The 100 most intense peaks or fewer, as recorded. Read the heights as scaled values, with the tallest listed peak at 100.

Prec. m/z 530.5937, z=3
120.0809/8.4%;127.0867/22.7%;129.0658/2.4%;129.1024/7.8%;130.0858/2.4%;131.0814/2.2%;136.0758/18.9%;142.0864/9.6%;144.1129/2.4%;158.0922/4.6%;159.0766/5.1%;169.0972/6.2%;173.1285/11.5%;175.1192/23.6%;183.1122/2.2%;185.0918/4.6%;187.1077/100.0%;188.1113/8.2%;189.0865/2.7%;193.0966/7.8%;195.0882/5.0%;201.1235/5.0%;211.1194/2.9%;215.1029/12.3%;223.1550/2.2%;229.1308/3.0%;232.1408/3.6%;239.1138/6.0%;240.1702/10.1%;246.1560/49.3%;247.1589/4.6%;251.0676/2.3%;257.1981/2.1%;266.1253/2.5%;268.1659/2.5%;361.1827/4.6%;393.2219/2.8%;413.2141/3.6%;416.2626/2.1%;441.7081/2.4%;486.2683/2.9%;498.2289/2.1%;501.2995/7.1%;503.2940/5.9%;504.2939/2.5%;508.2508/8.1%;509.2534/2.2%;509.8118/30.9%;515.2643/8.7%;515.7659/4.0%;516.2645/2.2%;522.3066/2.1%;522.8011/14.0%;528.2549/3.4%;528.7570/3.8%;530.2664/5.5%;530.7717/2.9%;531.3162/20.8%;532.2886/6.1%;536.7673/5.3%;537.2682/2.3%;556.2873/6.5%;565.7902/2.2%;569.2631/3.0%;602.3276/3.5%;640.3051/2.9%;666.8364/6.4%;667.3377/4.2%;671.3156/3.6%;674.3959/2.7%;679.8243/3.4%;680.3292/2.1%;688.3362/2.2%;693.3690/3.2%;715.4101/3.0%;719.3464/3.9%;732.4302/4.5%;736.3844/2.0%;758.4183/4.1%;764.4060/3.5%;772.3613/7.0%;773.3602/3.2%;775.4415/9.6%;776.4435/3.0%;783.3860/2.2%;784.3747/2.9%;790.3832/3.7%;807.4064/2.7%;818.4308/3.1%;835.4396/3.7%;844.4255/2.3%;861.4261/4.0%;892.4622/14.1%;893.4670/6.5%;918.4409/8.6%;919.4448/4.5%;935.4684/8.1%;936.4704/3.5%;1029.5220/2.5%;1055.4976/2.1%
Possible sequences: none found

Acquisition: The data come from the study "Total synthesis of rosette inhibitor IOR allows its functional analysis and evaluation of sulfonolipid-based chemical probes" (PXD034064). Proteolytic enzyme: trypsin.